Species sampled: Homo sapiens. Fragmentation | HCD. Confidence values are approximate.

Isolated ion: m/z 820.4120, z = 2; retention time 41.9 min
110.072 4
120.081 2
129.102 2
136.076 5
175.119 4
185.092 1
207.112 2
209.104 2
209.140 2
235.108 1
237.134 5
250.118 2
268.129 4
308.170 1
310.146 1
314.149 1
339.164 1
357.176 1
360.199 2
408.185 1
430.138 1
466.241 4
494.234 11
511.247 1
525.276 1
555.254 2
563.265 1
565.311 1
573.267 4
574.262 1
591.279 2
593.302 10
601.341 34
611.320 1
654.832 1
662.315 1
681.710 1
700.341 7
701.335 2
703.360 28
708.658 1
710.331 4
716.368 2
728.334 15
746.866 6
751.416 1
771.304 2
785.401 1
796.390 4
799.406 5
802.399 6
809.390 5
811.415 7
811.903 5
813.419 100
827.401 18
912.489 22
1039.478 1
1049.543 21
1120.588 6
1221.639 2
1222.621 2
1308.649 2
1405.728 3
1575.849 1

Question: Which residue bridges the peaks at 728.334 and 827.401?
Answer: Subtraction gives 99.067, which matches the residue mass of valine (V) (99.068).

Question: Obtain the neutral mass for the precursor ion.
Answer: 1638.809 Da = 2 × (m/z − 1.00728).

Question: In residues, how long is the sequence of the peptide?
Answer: Residue count: 16.

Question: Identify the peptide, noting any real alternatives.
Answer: FSPSTAHVPDGALGQR [almost certain]

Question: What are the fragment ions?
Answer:
immonium H: 110.072
immonium F: 120.081
y1: 175.119
internal SP: 185.092
a2: 207.112
internal AH: 209.104
internal HV-28: 209.140
b2: 235.108
internal HV: 237.134
internal AHV: 308.170
b3-18: 314.149
internal PSTA: 357.176
y3: 360.199
internal PSTAH: 494.234
b10-18^2: 511.247
y10^2: 525.276
b6-18: 573.267
b6: 591.279
internal PSTAHV: 593.302
y6: 601.341
y12^2: 611.320
y13^2: 654.832
a7: 700.341
y14^2: 703.360
b7-18: 710.331
y7: 716.368
b7: 728.334
y15^2: 746.866
y8-17: 796.390
a8: 799.406
b8-18: 809.390
parent-18^2: 811.415
parent-17^2: 811.903
y8: 813.419
b8: 827.401
y9: 912.489
b10: 1039.478
y10: 1049.543
y11: 1120.588
y12: 1221.639
y13: 1308.649
y14: 1405.728

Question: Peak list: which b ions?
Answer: b2, b6, b7, b8 and b10.

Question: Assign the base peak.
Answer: At m/z 813.419 the ion is y8, which denotes the last 8 residues (PDGALGQR), charge 1+.

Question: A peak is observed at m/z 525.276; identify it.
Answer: The identity of the m/z 525.276 peak is y10^2: the last 10 residues (HVPDGALGQR), charge 2+.